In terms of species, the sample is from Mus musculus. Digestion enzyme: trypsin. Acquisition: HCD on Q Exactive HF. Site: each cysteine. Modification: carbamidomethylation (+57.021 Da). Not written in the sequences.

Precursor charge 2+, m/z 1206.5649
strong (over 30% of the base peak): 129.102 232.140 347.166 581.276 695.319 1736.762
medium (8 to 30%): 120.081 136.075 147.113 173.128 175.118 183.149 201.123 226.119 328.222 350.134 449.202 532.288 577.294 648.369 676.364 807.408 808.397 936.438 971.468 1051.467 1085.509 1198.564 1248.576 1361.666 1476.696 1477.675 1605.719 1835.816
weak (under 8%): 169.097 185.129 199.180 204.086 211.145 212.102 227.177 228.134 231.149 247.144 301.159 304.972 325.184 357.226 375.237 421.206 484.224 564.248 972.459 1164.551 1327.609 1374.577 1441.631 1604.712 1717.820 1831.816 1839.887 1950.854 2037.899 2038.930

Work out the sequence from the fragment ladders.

Precursor m/z 1206.5649 at 2+ works out to 2411.115 Da neutral mass.

y ions read from the C-terminal end; the starting point is water plus a proton (19.018):
y1 175.118: +156.100 = R
y2 232.140: +57.022 = G
y3 347.166: +115.026 = a gap consistent with D
y4 484.224: +137.058 = H
y5 581.276: +97.052 = P
y6 695.319: +114.043 = N
y7 808.397: +113.078 = L/I
y8 971.468: +163.071 = Y
y9 1085.509: +114.041 = N
y10 1248.576: +163.067 = Y
y11 1361.666: +113.090 = L/I
y12 1476.696: +115.030 = D
y13 1605.719: +129.023 = E
y14 1736.762: +131.043 = M
y15 1835.816: +99.054 = V
y16 1950.854: +115.038 = D
y17 2037.899: +87.045 = S
End of the y ladder to MH+: 374.22 = an unresolved gap

From a start of one proton (1.007), the b ions read from the N-terminal end:
b ion 375.237: +374.230 = an unresolved gap
b ion 577.294: +202.057 = a mass that would fit D + S
b ion 676.364: +99.070 = V
b ion 807.408: +131.044 = M
b ion 936.438: +129.030 = E
b ion 1051.467: +115.029 = D
b ion 1164.551: +113.084 = L/I
b ion 1327.609: +163.058 = Y
b ion 1604.712: +277.103 = a mass that would fit N + Y

Result: <374.230>SDVMEDLYNYLNPH<115.026>GR, incomplete where a mass is shown. Each L may be isoleucine.

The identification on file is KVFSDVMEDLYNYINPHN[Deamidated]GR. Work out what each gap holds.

- KVF: calculated 374.232, observed 374.230
- N[Deamidated]: calculated 115.027, observed 115.026
Calculated mass 2411.122 Da; observed 2411.115 Da.

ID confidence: very strong
Peak assignments: y2 = 232.14; y5 = 581.28; y3 = 347.17; y6 = 695.32; y14 = 1736.76; imm F = 120.08; y11 = 1361.67; y10 = 1248.58; y13 = 1605.72; y1 = 175.12; y12 = 1476.70; y9 = 1085.51; b9 = 1051.47; b5 = 577.29; imm Y = 136.08; y7 = 808.40; y15 = 1835.82; b6 = 676.36; int VFSD = 449.20; y8 = 971.47; a6 = 648.37; b7 = 807.41; int FSD = 350.13; b8 = 936.44; b2-NH3 = 211.15; b11 = 1327.61; b10 = 1164.55; y17 = 2037.90; y4 = 484.22; b3-H2O = 357.23; y16 = 1950.85; b13 = 1604.71; int NP = 212.10; int INP = 325.18; y5-NH3 = 564.25; int VF = 247.14; b3 = 375.24; b14 = 1717.82; int IN = 228.13